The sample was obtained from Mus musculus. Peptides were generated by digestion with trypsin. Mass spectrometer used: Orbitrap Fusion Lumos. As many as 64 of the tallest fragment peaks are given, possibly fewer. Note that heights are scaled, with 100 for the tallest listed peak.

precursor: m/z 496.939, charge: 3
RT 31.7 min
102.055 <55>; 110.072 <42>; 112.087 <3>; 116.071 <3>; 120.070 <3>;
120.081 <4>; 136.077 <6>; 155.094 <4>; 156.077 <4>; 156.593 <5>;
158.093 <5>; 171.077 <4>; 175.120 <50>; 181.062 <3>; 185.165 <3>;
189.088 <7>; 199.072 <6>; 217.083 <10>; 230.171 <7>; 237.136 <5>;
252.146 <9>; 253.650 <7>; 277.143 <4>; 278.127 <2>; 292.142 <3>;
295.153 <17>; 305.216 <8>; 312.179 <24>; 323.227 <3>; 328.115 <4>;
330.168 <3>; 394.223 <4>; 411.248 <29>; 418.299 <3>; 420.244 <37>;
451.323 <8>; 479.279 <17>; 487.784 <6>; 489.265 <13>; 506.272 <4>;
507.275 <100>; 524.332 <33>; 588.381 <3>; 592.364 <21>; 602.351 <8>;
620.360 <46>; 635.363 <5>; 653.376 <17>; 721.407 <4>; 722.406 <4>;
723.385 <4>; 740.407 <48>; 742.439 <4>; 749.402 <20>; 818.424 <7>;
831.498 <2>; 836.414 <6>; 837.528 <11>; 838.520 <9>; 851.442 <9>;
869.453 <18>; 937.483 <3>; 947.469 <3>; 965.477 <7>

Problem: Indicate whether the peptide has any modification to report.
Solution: Yes, list a TMTpro tag on the N-terminus.

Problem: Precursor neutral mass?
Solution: The m/z less the proton mass (1.00728), all multiplied by 3, is 1487.795 Da.

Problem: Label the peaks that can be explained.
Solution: b2 at 507.275, immonium E at 102.055, y1 at 175.120, y6 at 740.407, b3 at 620.360, immonium H at 110.072, b1 at 420.244, y4 at 524.332, y3 at 411.248, y2 at 312.179, a3 at 592.364, b4 at 749.402, y7 at 869.453, y2-NH3 at 295.153, y5 at 653.376, a2 at 479.279, b2-H2O at 489.265, int(ES) at 217.083, y7-H2O at 851.442, b3-H2O at 602.351, cleaved tag at 305.216, b5-H2O at 818.424, b6 at 965.477, int(ES-CO) at 189.088, int(ES-H2O) at 199.072, y5-H2O at 635.363, y1-NH3 at 158.093, y2^2 at 156.593, int(VH) at 237.136, y6-NH3 at 723.385, y3-NH3 at 394.223, a4 at 721.407, immonium R-NH3 at 112.087, b6-H2O at 947.469, int(SLE) at 330.168, a6 at 937.483

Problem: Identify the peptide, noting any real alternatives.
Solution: (tmtpro)-DSLESELVHR
Confidence in the match: firm, 99%

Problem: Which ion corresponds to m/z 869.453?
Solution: The ion y7 accounts for m/z 869.453: the last 7 residues (ESELVHR), charge 1+.

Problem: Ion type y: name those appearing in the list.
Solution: y1, y2, y3, y4, y5, y6 and y7.

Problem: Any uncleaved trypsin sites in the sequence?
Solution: None were missed.

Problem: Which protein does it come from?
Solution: Transport and Golgi organization protein 1 homolog (Mia3, Q8BI84), residues 536 to 545.